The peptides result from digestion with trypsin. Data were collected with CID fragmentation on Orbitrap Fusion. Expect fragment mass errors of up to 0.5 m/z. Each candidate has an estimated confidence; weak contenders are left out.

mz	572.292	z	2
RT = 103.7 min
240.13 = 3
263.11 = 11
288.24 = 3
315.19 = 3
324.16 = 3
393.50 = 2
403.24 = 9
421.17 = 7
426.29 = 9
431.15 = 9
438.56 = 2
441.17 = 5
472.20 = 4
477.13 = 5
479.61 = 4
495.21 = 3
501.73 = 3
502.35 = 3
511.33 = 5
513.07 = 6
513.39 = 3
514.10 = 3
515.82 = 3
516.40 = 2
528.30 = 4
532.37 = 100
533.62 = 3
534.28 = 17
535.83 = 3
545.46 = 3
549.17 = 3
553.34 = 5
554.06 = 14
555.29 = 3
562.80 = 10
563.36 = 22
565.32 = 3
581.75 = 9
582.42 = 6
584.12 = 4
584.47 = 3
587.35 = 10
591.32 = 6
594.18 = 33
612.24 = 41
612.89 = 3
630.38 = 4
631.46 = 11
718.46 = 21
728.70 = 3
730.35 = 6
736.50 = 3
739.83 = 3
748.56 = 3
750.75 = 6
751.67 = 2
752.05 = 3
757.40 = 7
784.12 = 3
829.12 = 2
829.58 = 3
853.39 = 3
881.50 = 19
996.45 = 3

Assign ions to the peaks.
y2 +LR (288.24), y4 +PF (532.37), y5 +V (631.46), y6 +S (718.46), y7 +Y (881.50), y8 +D (996.45), b2 +FD (263.11), b3 +Y (426.29), b5 +SV (612.24), b4-H2O (495.21), b5-H2O (594.18), precursor-H2O^2 (563.36)

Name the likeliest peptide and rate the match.
FDYSVPFLR
Probability correct: 99%
Other possibilities: nothing close